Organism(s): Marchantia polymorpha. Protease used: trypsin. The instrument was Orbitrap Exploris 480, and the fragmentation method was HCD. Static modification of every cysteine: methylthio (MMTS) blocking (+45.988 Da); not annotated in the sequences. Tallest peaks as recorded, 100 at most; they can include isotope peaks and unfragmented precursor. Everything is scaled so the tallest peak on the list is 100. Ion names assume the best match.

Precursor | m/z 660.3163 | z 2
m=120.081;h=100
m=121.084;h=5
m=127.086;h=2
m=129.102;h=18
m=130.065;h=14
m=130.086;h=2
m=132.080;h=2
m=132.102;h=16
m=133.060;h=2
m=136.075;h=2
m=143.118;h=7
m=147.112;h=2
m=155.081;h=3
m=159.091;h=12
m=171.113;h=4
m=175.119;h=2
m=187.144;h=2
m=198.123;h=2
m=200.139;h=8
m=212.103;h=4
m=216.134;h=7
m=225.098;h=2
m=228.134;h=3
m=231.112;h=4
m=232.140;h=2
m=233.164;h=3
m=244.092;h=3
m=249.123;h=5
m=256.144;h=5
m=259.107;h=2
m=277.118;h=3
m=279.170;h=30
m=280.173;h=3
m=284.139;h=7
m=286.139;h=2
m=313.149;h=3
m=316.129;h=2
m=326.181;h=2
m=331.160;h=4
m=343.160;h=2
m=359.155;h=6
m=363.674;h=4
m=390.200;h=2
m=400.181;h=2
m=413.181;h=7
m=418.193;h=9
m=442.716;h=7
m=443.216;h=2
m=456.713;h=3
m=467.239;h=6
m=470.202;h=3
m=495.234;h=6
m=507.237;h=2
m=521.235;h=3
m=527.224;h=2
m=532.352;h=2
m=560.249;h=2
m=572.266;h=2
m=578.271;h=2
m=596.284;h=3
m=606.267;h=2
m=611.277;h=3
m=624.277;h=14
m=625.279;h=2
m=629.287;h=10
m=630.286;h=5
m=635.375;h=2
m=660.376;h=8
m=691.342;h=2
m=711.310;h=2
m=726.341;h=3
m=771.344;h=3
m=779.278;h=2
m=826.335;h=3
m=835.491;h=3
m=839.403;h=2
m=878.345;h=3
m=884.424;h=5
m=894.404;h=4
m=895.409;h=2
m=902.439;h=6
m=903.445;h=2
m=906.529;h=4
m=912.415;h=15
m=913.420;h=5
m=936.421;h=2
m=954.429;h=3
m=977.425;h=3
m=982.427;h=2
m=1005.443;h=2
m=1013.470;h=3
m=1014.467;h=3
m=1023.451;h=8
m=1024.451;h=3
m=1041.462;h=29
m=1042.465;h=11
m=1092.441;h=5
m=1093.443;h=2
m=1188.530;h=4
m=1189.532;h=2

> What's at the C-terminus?
L/I = leucine or isoleucine.

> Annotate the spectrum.
y1 132.10, y2 279.17, y5 691.34, y8 902.44, b2 216.13, b3 331.16, b4 418.19, b6 572.27, b7 629.29, b8 726.34, b8^2 363.67, b9 912.42, b9^2 456.71, b10 1041.46, b10^2 521.24, b11 1188.53, y3-H2O 390.20, y8-H2O 884.42, b2-H2O 198.12, b3-H2O 313.15, b4-H2O 400.18, b7-H2O 611.28, b9-H2O 894.40, b10-H2O 1023.45, a10 1013.47, PG-CO internal 127.09, PG internal 155.08, PGG internal 212.10, EF-CO internal 249.12, PW-CO internal 256.14, EF-H2O internal 259.11, EF internal 277.12, PW internal 284.14, WE internal 316.13, PWE internal 413.18, GPWE internal 470.20, PGGPW internal 495.23, PWEF internal 560.25, PGGPWE internal 624.28, Imm-F 120.08, Imm-W 159.09, Imm-F M+1 121.08, y2 M+1 280.17, PGGPWE internal M+1 625.28, b7 M+1 630.29, b9-H2O M+1 895.41, y8 M+1 903.45, b9 M+1 913.42, a10 M+1 1014.47, b10-H2O M+1 1024.45, b10 M+1 1042.47, b11 M+1 1189.53

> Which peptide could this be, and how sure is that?
SKDSPGGPWEFL
Estimated confidence: confident

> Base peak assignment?
m/z 120.081 = Imm-F; the immonium ion of phenylalanine.

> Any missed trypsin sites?
The chain stayed uncut after K2, which makes 1.